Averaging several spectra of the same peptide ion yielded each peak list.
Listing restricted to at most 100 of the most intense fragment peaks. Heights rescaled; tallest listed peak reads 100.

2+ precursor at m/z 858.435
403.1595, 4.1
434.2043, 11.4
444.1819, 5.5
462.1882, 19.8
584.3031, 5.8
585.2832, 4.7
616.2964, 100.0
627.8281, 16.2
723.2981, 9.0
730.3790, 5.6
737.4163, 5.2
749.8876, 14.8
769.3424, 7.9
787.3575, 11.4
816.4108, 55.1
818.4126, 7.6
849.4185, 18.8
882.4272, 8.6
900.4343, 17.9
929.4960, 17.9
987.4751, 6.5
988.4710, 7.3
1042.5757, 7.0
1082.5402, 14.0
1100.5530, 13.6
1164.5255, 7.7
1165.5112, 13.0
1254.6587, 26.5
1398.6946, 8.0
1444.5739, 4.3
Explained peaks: 616.30 y_6, 816.41 y_8, 929.50 y_9, 1042.58 y_10, 627.83 y_12^2, 1398.69 y_14, 462.19 b_5, 787.36 b_8, 900.43 b_9, 987.48 b_10, 1100.55 b_11, 444.18 b_5-H2O, 769.34 b_8-H2O, 882.43 b_9-H2O, 1082.54 b_11-H2O, 434.20 a_5, 849.42 precursor-H2O^2, 988.47 b_10 M+1
Best candidate: SMVGSPDLISIPGETGR
Estimated probability: 99%
Mods: none | Chemical formula: C72H122N20O26S | Calculated monoisotopic mass: 1714.8560 Da | Share of listed intensity explained: 76% | Cleavages seen: 7 of 16 | Order taken from the database: S1-V3, G4-S5, P6-D7, P12-R17

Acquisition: Source species: Zea mays. The technique used to fragment the peptides was CID.